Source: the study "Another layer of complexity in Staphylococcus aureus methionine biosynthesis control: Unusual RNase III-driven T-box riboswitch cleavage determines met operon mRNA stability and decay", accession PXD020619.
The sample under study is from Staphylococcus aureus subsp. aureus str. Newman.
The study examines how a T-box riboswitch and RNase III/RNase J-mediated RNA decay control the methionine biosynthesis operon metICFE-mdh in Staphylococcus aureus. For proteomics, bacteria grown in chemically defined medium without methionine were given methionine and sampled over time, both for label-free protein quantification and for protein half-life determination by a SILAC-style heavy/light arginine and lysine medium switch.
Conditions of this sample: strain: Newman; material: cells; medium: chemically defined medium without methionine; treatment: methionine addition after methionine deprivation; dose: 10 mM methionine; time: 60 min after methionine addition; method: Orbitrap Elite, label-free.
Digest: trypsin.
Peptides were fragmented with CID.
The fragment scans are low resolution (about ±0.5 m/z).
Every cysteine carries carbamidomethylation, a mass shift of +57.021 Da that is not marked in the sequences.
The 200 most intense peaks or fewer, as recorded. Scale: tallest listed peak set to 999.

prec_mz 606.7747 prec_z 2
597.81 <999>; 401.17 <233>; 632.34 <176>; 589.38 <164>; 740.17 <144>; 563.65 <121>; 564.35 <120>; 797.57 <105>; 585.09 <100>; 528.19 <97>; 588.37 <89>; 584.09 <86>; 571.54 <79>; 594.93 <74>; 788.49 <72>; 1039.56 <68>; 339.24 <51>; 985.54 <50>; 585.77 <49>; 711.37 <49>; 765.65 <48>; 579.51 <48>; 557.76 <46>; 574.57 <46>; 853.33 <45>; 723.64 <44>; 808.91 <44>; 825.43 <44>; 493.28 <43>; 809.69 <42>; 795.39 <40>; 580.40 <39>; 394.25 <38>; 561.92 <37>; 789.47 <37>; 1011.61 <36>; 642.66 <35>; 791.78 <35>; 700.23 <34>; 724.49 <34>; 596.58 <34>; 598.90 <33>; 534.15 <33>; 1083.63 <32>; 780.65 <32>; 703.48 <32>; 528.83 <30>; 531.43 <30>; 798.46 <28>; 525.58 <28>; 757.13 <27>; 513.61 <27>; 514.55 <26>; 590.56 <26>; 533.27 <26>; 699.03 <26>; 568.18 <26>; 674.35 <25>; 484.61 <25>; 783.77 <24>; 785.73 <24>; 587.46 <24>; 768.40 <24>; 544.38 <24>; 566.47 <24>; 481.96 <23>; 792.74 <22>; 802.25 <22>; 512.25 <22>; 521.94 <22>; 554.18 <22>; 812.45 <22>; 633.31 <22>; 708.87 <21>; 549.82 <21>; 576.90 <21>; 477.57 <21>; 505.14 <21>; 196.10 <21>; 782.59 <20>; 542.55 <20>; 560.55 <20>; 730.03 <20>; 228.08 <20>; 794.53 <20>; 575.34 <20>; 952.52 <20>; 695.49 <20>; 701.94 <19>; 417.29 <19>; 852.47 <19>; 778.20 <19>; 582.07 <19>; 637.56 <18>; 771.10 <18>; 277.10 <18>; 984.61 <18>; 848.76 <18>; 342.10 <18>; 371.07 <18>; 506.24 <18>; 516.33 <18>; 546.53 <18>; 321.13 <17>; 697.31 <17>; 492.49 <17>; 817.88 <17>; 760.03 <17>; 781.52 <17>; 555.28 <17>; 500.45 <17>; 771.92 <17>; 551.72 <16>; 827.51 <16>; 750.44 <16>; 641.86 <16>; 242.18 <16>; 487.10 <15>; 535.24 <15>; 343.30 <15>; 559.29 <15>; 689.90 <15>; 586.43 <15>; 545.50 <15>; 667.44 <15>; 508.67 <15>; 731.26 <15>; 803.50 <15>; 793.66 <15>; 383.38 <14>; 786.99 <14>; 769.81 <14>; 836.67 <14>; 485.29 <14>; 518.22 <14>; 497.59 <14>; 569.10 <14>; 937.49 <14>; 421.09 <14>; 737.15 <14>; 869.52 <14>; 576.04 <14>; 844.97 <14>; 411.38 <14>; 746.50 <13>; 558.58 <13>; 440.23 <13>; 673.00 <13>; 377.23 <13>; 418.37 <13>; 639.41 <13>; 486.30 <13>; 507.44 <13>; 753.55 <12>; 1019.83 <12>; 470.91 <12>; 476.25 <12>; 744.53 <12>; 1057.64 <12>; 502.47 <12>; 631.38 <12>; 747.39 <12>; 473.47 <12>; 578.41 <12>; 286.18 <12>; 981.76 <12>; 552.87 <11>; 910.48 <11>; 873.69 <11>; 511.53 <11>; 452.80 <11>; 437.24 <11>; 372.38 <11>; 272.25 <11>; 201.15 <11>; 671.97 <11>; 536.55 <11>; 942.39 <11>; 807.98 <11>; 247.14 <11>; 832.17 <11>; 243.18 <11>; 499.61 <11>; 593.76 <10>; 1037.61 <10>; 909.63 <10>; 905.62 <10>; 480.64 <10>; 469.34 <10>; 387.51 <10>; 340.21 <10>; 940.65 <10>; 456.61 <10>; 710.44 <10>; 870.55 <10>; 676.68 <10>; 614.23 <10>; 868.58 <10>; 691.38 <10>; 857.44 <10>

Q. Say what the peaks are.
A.
y3 +PER: 401.17
y4 +Y: 564.35
y5 +F: 711.37
y6 +N: 825.43
y7 +C: 985.54
b2 +QV: 228.08
b6: 812.45
b5-NH3: 632.34
b6-NH3: 795.39
parent-H2O^2: 597.81
b5-NH3 M+1: 633.31

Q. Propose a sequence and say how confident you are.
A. QVCNFYPER
Match confidence: 98%